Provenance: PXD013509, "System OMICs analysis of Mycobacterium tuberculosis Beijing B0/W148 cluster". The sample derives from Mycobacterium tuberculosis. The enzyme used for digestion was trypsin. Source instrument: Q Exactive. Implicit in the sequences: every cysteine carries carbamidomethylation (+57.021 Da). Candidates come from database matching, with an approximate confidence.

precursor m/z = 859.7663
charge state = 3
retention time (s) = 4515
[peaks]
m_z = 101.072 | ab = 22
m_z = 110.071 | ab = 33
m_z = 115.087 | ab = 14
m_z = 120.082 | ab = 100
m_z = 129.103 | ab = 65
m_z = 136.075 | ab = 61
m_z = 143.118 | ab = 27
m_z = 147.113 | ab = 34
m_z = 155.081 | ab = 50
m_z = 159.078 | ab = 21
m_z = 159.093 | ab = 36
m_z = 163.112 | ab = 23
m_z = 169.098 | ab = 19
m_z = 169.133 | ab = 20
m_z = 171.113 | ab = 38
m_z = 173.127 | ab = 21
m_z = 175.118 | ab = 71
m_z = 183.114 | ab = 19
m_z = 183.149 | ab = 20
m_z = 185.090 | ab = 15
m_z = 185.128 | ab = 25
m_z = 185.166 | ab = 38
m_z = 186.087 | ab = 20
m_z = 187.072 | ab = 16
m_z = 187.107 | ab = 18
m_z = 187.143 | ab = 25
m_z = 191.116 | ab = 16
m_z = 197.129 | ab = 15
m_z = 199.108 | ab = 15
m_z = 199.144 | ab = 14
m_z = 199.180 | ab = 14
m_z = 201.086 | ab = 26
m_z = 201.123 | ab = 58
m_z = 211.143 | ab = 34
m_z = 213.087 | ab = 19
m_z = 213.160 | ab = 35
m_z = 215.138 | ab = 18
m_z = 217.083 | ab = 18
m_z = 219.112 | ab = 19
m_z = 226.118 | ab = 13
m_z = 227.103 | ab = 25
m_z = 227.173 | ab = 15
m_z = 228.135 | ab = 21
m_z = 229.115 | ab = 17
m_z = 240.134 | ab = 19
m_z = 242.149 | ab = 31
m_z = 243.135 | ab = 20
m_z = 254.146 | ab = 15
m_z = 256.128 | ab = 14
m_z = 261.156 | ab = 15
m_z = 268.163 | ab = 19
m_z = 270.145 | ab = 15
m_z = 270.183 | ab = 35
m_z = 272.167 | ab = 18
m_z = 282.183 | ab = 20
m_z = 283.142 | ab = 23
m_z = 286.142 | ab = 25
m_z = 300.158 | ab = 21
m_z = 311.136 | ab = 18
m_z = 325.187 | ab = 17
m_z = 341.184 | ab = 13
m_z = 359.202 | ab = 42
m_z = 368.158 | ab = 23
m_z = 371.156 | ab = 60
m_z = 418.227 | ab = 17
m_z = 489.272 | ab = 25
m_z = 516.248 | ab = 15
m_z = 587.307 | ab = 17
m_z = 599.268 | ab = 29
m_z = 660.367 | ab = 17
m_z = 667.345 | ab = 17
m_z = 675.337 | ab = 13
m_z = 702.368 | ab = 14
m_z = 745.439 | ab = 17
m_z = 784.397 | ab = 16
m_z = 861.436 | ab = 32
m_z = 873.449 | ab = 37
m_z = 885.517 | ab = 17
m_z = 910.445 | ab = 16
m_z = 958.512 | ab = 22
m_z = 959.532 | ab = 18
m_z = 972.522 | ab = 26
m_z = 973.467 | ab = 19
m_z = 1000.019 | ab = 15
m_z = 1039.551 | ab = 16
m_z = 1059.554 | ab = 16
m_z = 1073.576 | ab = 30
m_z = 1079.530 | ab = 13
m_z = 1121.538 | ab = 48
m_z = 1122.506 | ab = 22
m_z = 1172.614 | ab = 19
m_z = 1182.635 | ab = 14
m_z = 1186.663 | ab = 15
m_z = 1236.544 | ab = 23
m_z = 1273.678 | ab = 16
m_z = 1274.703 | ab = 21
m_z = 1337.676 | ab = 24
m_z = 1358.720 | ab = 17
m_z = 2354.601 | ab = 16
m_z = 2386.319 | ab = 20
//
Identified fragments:
101.07 imm. Q
136.08 imm. Y
159.09 imm. W
173.13 a2
175.12 y1
183.11 b2-H2O
201.12 b2
359.20 y3
516.25 b4
587.31 y5
873.45 y8
972.52 y9
973.47 b9
1358.72 y12-H2O
Match: TVWEVVSDGLDYIQVGQTEVPSR
P(correct): 0.90
Molecular formula: C114H177N29O39
Mass error: +0.5 ppm
Share of listed intensity explained: 19%
Bonds covered: 8 of 22
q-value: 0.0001